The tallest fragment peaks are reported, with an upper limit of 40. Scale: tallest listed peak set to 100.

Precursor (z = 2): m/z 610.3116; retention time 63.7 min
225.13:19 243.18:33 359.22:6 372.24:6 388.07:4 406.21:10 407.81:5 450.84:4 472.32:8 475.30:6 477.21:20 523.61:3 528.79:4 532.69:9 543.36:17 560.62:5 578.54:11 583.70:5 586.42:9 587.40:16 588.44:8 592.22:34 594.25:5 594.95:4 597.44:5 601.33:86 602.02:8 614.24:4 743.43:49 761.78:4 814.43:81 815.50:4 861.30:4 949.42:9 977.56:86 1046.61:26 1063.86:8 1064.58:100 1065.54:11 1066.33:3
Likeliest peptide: [+229.1629]-EIAAEAYSH, near certain
Mods: a TMT 6/10/11-plex tag on the N-terminus | Molecular formula: C51[13C]4H83N12[15N]O18 | Error: +0.2 ppm | Protein match: N-acylglucosamine 2-epimerase (PAPYR_3440, A0ABQ8UMJ9) | Location: 152-160 | Protein's organism: Paratrimastix pyriformis | Precursor neutral mass: 1218.609 Da | Termini: one end was not made by the enzyme | Order not shown by the fragments: A4-E5
Ion assignments:
- b8, 1064.58
- b7, 977.56
- prec-H2O++, 601.33
- b6, 814.43
- b5, 743.43
- y2, 243.18
- b8-H2O, 1046.61
- y4, 477.21
- y2-H2O, 225.13
- b3, 543.36
- b8 isotope, 1065.54
- y3, 406.21
- a4, 586.42
- b2, 472.32
- b1, 359.22
- y8, 861.30
- b6 isotope, 815.50

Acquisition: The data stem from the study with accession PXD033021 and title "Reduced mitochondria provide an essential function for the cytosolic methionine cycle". Taxon: Paratrimastix pyriformis. Conditions of this sample: material: cells; tmt channels: differential centrifugation subcellular fractions (LOPIT). Enzyme: trypsin. Fragmentation: CID; instrument: Orbitrap Fusion. MS2 resolution: low (0.5 m/z tolerance).